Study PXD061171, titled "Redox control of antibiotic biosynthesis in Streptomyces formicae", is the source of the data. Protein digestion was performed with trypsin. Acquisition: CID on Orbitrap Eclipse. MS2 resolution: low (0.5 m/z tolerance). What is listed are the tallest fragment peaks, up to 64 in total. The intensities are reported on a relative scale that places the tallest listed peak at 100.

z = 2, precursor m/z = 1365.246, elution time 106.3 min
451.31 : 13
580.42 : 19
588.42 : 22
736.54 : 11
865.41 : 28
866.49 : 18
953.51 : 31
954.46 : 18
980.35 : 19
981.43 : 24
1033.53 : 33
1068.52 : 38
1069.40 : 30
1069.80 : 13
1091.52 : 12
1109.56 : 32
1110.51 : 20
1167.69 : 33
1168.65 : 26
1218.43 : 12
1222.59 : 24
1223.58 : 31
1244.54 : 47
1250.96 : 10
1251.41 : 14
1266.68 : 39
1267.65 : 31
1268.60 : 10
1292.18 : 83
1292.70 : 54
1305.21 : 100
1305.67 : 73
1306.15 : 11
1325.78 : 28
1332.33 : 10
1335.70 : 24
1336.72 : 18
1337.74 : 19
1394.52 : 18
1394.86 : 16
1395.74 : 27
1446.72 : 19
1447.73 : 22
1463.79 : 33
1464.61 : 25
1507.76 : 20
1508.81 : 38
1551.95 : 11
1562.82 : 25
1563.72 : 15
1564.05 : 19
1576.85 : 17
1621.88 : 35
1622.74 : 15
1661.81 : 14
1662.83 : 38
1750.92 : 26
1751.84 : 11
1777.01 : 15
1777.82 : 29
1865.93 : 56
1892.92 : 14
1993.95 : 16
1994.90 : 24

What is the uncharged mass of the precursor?
It comes to 2728.477 Da, via (m/z − 1.00728) × 2.

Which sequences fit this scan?
1) [TMTpro]-LGISYDDVVQLLEDEGVEK[TMTpro] (prob. 0.99)

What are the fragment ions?
y1 +K[TMTpro] 451.31
y2 +E 580.42
y4 +GV 736.54
y5 +E 865.41
y7 +ED 1109.56
y8 +L 1222.59
y9 +L 1335.70
y10 +Q 1463.79
y11 +V 1562.82
y12 +V 1661.81
y13 +D 1777.01
b3 +[TMTpro]-LGI 588.42
b6 +SYD 953.51
b7 +D 1068.52
b8 +V 1167.69
b9 +V 1266.68
b10 +Q 1394.86
b11 +L 1507.76
b15 1993.95
y7-18 1091.52
y10-17 1446.72
y5 M+1 866.49
b6 M+1 954.46
b7 M+1 1069.40
y7 M+1 1110.51
b8 M+1 1168.65
b9 M+1 1267.65
y9 M+1 1336.72
y10 M+1 1464.61
y11 M+1 1563.72
b15 M+1 1994.90

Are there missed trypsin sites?
The peptide contains none.

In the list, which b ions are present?
b3, b6, b7, b8, b9, b10, b11 and b15.